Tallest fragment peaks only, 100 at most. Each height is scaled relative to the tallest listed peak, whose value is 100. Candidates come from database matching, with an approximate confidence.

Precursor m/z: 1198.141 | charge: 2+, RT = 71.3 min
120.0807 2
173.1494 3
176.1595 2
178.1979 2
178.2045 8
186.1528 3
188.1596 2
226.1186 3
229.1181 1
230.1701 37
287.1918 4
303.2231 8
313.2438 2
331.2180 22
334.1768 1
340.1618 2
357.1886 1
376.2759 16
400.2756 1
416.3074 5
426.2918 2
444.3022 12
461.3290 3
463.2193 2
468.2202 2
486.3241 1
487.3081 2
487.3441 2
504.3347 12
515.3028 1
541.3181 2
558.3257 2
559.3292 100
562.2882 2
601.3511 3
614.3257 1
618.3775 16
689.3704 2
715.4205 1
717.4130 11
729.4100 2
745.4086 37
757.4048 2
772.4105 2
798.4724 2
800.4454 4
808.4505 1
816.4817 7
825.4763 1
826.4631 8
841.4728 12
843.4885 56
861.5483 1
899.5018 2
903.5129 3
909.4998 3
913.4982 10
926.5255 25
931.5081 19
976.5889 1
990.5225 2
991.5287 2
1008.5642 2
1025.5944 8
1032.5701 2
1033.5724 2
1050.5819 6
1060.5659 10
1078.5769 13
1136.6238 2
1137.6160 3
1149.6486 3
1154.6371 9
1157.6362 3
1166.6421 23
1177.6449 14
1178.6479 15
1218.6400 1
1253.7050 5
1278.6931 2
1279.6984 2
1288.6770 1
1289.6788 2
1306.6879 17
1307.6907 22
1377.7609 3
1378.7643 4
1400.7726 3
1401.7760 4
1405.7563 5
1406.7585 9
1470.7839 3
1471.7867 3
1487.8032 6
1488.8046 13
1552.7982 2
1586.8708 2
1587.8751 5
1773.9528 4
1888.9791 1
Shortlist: {"(+229.16)-TIDWVSFVEVM(+15.99)PQNQK(+229.16)": "99%"}
Modified residues: a TMT 6/10/11-plex tag on the N-terminus, oxidation on M11 and a TMT 6/10/11-plex tag on K16 | Explained intensity: 80% | Bond coverage: 13 of 15 | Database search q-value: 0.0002 | From protein: ATP synthase peripheral stalk subunit d, mitochondrial (Atp5pd, Q9DCX2) | Residues: 10-25 | Species: Mus musculus | Residues whose order the peaks leave open: V5-S6, P12-Q13
Peak assignments: 559.3292 b3, 843.4885 y5, 230.1701 cleaved tag, 745.4086 b4, 926.5255 y6-CH4SO, 1307.6907 b9 isotope, 331.2180 b1, 931.5081 b6, 1306.6879 b9, 618.3775 y3, 376.2759 y1, 1178.6479 b8 isotope, 1177.6449 b8, 1078.5769 b7, 504.3347 y2, 444.3022 b2, 717.4130 a4, 913.4982 b6-H2O, 1060.5659 b7-H2O, 1406.7585 b10 isotope, 1154.6371 y8-CH4SO, 1025.5944 y7-CH4SO, 826.4631 b5-H2O, 303.2231 a1, 1487.8032 y11-CH4SO, 1050.5819 a7, 1405.7563 b10, 1253.7050 y9-CH4SO, 416.3074 a2, 1378.7643 a10 isotope, 1401.7760 y10-CH4SO isotope, 1149.6486 a8, 1377.7609 a10, 1400.7726 y10-CH4SO, 226.1186 int. PQ, 601.3511 y3-NH3, 903.5129 a6, 729.4100 y4-NH3, 463.2193 int. SFVE, 1586.8708 y12-CH4SO, 340.1618 int. PQN, 991.5287 y6 isotope, 990.5225 y6, 468.2202 int. PQNQ, 426.2918 b2-H2O, 1279.6984 a9 isotope, 120.0807 Imm-F, 487.3081 y2-NH3, 1278.6931 a9, 1552.7982 b11, 1289.6788 b9-H2O isotope, 541.3181 b3-H2O, 229.1181 int. ID, 1288.6770 b9-H2O, 1218.6400 y8, 486.3241 y2-H2O, 334.1768 int. VSF

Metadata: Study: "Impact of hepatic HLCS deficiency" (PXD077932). In terms of species, the sample is from Mus musculus. Sample conditions: run type: fraction series; material: liver; genotype: Hlcs floxed; time: 24 h fasted; tmt mix: eGFP-injected control and iCre-injected Hlcs liver knockout; fraction: 10. Protease used: trypsin. The instrument in this experiment was Orbitrap Fusion Lumos; ions were fragmented by HCD.